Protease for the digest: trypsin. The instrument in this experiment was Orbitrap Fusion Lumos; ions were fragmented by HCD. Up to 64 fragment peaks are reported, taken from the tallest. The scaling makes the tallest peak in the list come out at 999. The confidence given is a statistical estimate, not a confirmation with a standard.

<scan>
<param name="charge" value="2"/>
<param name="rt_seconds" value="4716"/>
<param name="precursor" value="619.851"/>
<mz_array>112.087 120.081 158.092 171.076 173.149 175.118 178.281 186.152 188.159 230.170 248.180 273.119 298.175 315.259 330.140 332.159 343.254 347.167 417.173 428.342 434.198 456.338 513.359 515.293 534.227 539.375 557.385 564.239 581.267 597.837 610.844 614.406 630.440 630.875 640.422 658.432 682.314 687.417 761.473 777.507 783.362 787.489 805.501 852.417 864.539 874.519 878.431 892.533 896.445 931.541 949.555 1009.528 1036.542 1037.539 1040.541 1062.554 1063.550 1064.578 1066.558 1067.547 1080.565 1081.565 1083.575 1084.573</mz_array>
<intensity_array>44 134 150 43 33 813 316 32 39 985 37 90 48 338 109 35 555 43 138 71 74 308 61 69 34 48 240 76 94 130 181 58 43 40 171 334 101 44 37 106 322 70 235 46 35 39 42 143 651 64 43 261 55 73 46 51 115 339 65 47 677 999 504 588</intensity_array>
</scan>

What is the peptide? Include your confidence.
1. [TMT6plex]-LLTTFSGDR (high, 99%)

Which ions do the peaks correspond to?
112.087 immonium R-NH3 | 120.081 immonium F | 158.092 y1-NH3 | 175.118 y1 | 230.170 intact tag | 273.119 y2-NH3 | 315.259 a1 | 330.140 y3-NH3 | 343.254 b1 | 347.167 y3 | 417.173 y4-NH3 | 428.342 a2 | 434.198 y4 | 456.338 b2 | 539.375 b3-H2O | 557.385 b3 | 564.239 y5-NH3 | 581.267 y5 | 610.844 parent-H2O++ | 630.440 a4 | 640.422 b4-H2O | 658.432 b4 | 682.314 y6 | 777.507 a5 | 783.362 y7 | 787.489 b5-H2O | 805.501 b5 | 864.539 a6 | 874.519 b6-H2O | 878.431 y8-H2O | 892.533 b6 | 896.445 y8 | 931.541 b7-H2O | 949.555 b7 | 1064.578 b8

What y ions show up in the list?
y1, y3, y4, y5, y6, y7 and y8.